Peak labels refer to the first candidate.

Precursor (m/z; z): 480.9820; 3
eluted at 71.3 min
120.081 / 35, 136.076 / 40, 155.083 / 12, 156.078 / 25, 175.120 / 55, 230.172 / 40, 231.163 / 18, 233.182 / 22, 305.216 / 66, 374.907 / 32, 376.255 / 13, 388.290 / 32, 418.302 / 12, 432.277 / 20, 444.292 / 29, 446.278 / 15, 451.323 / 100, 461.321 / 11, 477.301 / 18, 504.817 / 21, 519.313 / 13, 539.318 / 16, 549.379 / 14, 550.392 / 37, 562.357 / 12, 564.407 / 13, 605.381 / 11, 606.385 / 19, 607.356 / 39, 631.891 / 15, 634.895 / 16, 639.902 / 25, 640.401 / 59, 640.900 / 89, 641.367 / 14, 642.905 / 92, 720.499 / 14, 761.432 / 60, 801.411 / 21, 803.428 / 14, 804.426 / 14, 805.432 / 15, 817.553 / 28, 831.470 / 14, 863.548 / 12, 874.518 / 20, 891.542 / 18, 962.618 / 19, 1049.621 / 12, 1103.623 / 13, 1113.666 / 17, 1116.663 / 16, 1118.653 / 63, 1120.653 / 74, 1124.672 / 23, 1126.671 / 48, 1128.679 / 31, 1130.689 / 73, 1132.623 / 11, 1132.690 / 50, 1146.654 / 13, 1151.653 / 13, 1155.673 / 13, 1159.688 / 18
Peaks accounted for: 136.076 [imm. Y], 231.163 [b1²⁺], 305.216 [whole tag], 446.278 [b5²⁺], 451.323 [y1], 461.321 [b1], 550.392 [y2], 607.356 [b2-NH3], 720.499 [y4], 761.432 [b4-NH3], 817.553 [y5], 863.548 [a5], 874.518 [b5-NH3], 891.542 [b5]
Proposed sequence: [TMTpro]-RYPGLVK[TMTpro]
Estimated probability: 0.50
Other candidates: [TMTpro]-RYPGIVK[TMTpro] (0.50)
The sequence fits with Ile and with Leu.

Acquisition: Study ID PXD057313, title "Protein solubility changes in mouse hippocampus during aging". This one is from Mus musculus. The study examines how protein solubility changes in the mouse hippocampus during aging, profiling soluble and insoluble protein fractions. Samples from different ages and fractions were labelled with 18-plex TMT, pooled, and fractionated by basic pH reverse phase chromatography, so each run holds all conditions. Experimental condition: run type: fraction series; material: hippocampus; fraction: 14. Digest: trypsin. The spectra come from Orbitrap Exploris 480, and fragmentation was by HCD.